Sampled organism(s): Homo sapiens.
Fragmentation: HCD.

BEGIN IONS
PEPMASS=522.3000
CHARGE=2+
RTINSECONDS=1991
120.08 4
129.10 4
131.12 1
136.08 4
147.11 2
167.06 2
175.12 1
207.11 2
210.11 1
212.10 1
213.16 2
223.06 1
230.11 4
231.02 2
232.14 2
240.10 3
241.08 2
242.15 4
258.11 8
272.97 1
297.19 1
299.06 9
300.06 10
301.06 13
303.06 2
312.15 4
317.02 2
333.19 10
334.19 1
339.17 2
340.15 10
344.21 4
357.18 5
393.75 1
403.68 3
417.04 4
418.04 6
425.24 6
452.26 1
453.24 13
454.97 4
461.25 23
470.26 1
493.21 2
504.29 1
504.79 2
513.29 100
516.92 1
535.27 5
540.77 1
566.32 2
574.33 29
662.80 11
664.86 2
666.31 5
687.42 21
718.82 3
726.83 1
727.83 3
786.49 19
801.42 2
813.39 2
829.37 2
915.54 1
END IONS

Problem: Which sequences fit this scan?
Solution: QEVLLQTGR
Posterior probability: 90%

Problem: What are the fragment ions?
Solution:
mz,ion
175.12,y1
232.14,y2
333.19,y3
461.25,y4
574.33,y5
687.42,y6
344.21,y6^2+
786.49,y7
393.75,y7^2+
258.11,b2
357.18,b3
470.26,b4
240.10,b2-H2O
241.08,b2-NH3
339.17,b3-H2O
340.15,b3-NH3
452.26,b4-H2O
453.24,b4-NH3
566.32,b5-NH3
230.11,a2
513.29,parent-H2O^2+
213.16,internal-VL
242.15,internal-LQ